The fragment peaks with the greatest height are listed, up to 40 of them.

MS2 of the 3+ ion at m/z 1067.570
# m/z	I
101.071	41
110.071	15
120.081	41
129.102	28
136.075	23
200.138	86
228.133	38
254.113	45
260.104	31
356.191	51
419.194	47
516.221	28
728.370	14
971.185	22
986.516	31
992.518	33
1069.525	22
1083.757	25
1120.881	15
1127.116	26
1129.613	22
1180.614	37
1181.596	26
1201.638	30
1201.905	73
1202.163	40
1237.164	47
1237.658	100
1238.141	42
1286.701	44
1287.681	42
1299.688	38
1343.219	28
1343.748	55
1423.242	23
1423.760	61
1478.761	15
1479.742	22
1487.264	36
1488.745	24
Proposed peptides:
* NLQC[Carbamidomethyl]LVIDEADRILDVGFEEELKQIIK, 60%
* none of these, 40%
Identified fragments: 101.071 immonium Q; 120.081 immonium F; 129.102 y1-18; 200.138 a2; 228.133 b2; 356.191 b3; 419.194 internal DVGF; 516.221 b4; 728.370 b6; 1180.614 y20(2+); 1237.164 y21(2+); 1237.658 y21(2+)+i; 1286.701 y22(2+); 1343.219 y23(2+); 1423.242 y24(2+); 1478.761 y25-17(2+); 1487.264 y25(2+)

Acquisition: Species of origin: Homo sapiens. Experimental condition: extract: whole proteome; method: triplex SILAC (light/medium/heavy), basic reversed-phase fractionation, Q Exactive; silac mix: light lenalidomide 1 uM, medium lenalidomide 10 uM, heavy DMSO; fraction: 16. Protease for the digest: trypsin. Fragmentation: HCD.